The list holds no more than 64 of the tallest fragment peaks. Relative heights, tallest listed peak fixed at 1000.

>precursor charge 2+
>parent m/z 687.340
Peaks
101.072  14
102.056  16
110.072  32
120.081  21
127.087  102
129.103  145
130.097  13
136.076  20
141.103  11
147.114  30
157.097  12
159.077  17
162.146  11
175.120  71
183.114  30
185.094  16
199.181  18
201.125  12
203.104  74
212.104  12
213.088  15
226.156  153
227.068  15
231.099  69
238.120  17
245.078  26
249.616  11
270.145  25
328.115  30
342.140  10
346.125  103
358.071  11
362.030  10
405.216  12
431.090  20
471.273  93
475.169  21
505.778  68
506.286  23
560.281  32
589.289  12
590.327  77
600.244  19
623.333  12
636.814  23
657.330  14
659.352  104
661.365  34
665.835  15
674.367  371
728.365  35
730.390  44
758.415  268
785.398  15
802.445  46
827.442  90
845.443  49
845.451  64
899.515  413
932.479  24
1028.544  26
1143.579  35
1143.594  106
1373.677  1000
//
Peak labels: 1373.677 (prec), 899.515 (y8), 674.367 (y6), 346.125 (b3), 203.104 (a2), 175.120 (y1), 231.099 (b2), 505.778 (y9-H2O++), 802.445 (y7), 1143.579 (y10), 560.281 (y5-NH3), 328.115 (b3-H2O), 1028.544 (y9), 636.814 (y11++), 506.286 (y4), 475.169 (b4), 102.056 (E immonium), 213.088 (b2-H2O), 657.330 (y6-NH3)
Leading candidate: TEDEPKPALMSR
How sure: almost certain
Alternatives: nothing close
Modified residues: none
Molecular formula: C57H96N16O21S
Cleavages seen: 8 of 11
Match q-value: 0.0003
Protein: DNA topoisomerase 4 subunit A (parC, A0A330G620)
Protein positions: 395-406
Protein's organism: Enterobacter cloacae
Order taken from the database: P7-A8, L9-S11

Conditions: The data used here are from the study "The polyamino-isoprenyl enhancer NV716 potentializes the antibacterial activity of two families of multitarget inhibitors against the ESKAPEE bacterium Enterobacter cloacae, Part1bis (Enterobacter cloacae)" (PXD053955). The sample is from Enterobacter cloacae. Experimental condition: strain: ATCC 23355; material: cell lysate; extract: streptavidin enrichment of click-labelled proteins. The digestion used trypsin. The instrument used was Q Exactive Plus. Peaks come from MaxQuant's processed lists, in which most multiply charged fragments are given as 1+.